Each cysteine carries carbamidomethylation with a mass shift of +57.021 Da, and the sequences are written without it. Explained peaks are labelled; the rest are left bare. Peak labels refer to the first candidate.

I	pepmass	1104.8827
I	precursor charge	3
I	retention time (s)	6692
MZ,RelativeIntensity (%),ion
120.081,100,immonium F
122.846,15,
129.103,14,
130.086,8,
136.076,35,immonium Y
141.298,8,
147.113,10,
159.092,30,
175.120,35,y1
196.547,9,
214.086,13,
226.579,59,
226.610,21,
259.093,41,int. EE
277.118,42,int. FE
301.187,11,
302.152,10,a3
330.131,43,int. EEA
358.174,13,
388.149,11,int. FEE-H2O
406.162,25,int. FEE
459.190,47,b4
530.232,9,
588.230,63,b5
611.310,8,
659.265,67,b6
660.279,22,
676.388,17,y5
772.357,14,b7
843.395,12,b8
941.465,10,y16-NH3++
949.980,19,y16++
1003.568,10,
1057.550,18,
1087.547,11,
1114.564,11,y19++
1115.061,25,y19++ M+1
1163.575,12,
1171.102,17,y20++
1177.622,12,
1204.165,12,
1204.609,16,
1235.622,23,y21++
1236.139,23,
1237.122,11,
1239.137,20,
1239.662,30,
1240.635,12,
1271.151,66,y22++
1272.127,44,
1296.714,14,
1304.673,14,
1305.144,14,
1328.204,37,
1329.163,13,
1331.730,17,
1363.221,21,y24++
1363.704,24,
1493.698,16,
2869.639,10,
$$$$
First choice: [Gln->pyro-Glu]-QAFEEAIAELDTLGEESYKDSTLIM[Oxidation]QLLR
Posterior probability: 90%
Molecular formula: C145H230N34O52S | Calculated monoisotopic mass: 3311.6119 Da | Mass error: +4.3 ppm | Neutral mass: 3311.626 Da

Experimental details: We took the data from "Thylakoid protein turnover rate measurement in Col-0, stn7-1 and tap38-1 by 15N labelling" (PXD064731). The origin of the sample is Arabidopsis thaliana. Sample details: strain: Col-0; genotype: wild type; treatment: 15N metabolic labelling. Peptides were produced with trypsin as the protease. Instrument and fragmentation method: Orbitrap Exploris 240, HCD.